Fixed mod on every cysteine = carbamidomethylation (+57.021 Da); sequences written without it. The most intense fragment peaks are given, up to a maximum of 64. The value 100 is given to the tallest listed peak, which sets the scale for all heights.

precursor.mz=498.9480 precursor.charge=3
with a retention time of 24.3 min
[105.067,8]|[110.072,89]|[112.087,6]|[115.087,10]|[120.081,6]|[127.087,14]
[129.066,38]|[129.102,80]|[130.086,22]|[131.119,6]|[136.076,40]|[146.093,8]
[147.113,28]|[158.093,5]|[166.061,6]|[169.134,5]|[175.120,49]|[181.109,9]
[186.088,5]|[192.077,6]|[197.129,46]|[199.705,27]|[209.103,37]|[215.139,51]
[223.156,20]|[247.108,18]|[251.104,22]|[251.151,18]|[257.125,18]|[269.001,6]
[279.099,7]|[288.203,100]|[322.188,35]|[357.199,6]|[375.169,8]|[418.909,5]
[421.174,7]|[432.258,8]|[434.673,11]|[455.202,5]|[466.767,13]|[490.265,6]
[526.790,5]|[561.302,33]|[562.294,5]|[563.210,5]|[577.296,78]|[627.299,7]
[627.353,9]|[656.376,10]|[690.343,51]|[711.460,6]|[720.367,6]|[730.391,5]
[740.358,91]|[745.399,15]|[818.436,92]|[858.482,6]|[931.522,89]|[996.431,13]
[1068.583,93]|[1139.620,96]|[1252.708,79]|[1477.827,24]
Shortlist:
1) EILAHLKEEKER | confident
Formula: C65H111N19O21 | Calculated mass: 1493.8202 Da | Mass error: +1.3 ppm | Explained intensity: 50% | Protein: ATPase (FUT82_06440, A0A0B7GUZ4) | Residues: 207-218
Ion assignments:
[105.067,8] ?|[110.072,89] Imm-H|[112.087,6] Imm-R-NH3|[115.087,10] ?|[120.081,6] ?|[127.087,14] ?
[129.066,38] ?|[129.102,80] ?|[130.086,22] ?|[131.119,6] ?|[136.076,40] ?|[146.093,8] ?
[147.113,28] ?|[158.093,5] y1-NH3|[166.061,6] ?|[169.134,5] ?|[175.120,49] y1|[181.109,9] internal AH-CO
[186.088,5] ?|[192.077,6] ?|[197.129,46] ?|[199.705,27] ?|[209.103,37] internal AH|[215.139,51] a2
[223.156,20] internal HL-CO|[247.108,18] ?|[251.104,22] ?|[251.151,18] internal HL|[257.125,18] ?|[269.001,6] ?
[279.099,7] ?|[288.203,100] ?|[322.188,35] internal LAH|[357.199,6] ?|[375.169,8] ?|[418.909,5] ?
[421.174,7] ?|[432.258,8] y3|[434.673,11] ?|[455.202,5] ?|[466.767,13] ?|[490.265,6] ?
[526.790,5] ?|[561.302,33] y4|[562.294,5] ?|[563.210,5] ?|[577.296,78] ?|[627.299,7] ?
[627.353,9] ?|[656.376,10] ?|[690.343,51] y5|[711.460,6] ?|[720.367,6] ?|[730.391,5] ?
[740.358,91] ?|[745.399,15] ?|[818.436,92] y6|[858.482,6] ?|[931.522,89] y7|[996.431,13] ?
[1068.583,93] y8|[1139.620,96] y9|[1252.708,79] y10|[1477.827,24] ?
Another precursor seems to contribute: AGQYSSDLR/2 at m/z 498.74, with b2 129.066, b3 257.125, y2 288.203, y4 490.265, y5 577.296, y6 740.358

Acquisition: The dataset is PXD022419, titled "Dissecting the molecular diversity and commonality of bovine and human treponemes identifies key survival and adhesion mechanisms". Protein cleavage by trypsin. Run on Q Exactive.